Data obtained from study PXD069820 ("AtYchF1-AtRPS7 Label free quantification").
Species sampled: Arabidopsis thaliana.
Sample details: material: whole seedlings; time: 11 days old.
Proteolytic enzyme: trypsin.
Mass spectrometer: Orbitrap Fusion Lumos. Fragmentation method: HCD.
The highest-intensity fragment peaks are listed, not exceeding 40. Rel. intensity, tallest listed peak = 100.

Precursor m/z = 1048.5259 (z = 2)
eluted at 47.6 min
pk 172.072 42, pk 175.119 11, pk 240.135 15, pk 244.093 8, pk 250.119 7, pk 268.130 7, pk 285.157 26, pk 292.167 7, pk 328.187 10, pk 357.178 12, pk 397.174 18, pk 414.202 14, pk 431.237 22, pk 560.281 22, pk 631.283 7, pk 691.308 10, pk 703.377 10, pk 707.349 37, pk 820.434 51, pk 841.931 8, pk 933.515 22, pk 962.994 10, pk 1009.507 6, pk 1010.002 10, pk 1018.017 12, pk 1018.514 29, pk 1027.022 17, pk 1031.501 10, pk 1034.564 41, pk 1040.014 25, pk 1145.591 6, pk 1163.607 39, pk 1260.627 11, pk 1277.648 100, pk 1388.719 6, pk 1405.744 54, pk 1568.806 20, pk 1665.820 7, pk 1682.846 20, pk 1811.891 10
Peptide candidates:
* [Carbamyl]-QLENYKNETILFEQQR	0.70
Fragment matches: b1 (172.072) | y1 (175.119) | EN internal (244.093) | b2-NH3 (268.130) | b2 (285.157) | YK internal (292.167) | LEN internal (357.178) | b3-NH3 (397.174) | b3 (414.202) | y3 (431.237) | y4 (560.281) | b5 (691.308) | y11(2+) (703.377) | y5 (707.349) | y6 (820.434) | y13(2+) (841.931) | y7 (933.515) | y15(2+) (962.994) | y8 (1034.564) | p-NH3(2+) (1040.014) | y9-H2O (1145.591) | y9 (1163.607) | y10-NH3 (1260.627) | y10 (1277.648) | y11-NH3 (1388.719) | y11 (1405.744) | y12 (1568.806) | b13 (1665.820) | y13 (1682.846) | y14 (1811.891)